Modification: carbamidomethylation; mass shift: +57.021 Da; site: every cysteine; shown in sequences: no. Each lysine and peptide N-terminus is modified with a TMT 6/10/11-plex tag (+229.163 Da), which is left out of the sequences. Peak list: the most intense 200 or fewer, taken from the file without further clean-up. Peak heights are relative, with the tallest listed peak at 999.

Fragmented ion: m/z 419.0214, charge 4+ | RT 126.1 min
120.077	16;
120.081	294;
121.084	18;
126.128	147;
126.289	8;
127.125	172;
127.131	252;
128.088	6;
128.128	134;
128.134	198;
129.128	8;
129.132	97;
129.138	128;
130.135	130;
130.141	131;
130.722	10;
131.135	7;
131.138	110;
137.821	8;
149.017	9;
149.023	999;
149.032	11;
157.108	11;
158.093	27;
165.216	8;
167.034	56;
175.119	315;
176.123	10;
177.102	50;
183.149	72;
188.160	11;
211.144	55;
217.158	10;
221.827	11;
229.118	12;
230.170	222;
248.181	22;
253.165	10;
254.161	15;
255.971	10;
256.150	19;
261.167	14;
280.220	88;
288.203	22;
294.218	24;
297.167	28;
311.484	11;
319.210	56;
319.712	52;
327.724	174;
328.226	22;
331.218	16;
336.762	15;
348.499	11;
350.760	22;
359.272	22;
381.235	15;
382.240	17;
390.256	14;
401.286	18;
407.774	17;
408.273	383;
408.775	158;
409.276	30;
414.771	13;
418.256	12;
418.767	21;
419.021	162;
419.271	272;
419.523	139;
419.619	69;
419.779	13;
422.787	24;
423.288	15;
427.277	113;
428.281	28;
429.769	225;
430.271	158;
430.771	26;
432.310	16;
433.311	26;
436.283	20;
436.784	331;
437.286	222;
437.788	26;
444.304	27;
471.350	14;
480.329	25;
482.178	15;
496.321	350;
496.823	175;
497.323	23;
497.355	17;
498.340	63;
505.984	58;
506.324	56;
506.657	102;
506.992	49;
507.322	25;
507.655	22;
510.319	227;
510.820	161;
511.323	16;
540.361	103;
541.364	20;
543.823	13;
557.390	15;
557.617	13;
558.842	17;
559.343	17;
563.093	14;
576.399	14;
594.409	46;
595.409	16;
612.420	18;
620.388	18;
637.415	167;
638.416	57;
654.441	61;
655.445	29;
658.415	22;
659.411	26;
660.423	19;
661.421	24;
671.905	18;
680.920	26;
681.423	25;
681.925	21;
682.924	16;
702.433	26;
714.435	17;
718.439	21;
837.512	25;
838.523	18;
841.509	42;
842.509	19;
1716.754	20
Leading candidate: KLDGFPLLRR - confident, 99%
Modifications: only the fixed ones; Chemical formula: C72[13C]8H135N19[15N]2O17; Theoretical neutral mass: 1672.0554 Da; Explained intensity: 65%; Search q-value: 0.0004; From protein: U2 small nuclear ribonucleoprotein A' (SNRPA1, P09661); Measured neutral mass: 1672.056 Da
Annotation: 120.08: F immonium, 121.08: F immonium 13C, 126.13: reporter ion, 127.13: reporter ion, 127.13: reporter ion, 128.13: reporter ion, 128.13: reporter ion, 129.13: reporter ion, 129.13: reporter ion, 129.14: reporter ion, 130.14: reporter ion, 130.14: reporter ion, 131.14: reporter ion, 131.14: reporter ion, 157.11: y1-H2O, 158.09: y1-NH3, 175.12: y1, 176.12: y1 13C, 183.15: internal PL-CO, 211.14: internal PL, 229.12: internal LD, 230.17: tag ion, 294.22: b1(2+), 319.21: y5-NH3(2+), 327.72: y5(2+), 328.23: y5(2+) 13C, 331.22: y2, 350.76: b2(2+), 408.27: b3(2+), 408.78: b3(2+) 13C, 409.28: b3(2+) 13C2, 419.02: prec(4+), 419.27: prec(4+) 13C, 419.52: prec(4+) 13C2, 427.28: y3-NH3, 428.28: y3-NH3 13C, 429.77: y7(2+), 430.27: y7(2+) 13C, 430.77: y7(2+) 13C2, 436.78: b4(2+), 437.29: b4(2+) 13C, 437.79: b4(2+) 13C2, 444.30: y3, 480.33: internal PLLR, 510.32: b5(2+), 510.82: b5(2+) 13C, 511.32: b5(2+) 13C2, 540.36: y4-NH3, 541.36: y4-NH3 13C, 543.82: y9(2+), 557.39: y4, 558.84: b6(2+), 559.34: b6(2+) 13C, 637.42: y5-NH3, 638.42: y5-NH3 13C, 654.44: y5, 655.45: y5 13C, 841.51: y7-NH3, 842.51: y7-NH3 13C

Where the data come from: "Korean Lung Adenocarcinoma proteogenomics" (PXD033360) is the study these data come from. Taxon: Homo sapiens. Recorded for this sample: material: lung tissue; clinical group: never-smoker lung adenocarcinoma without EGFR or ALK alteration; extract: tryptic peptides, high-pH reversed-phase fraction, global proteome; fraction: 6. The digesting enzyme was trypsin. Note that the data were acquired on Q Exactive with HCD fragmentation.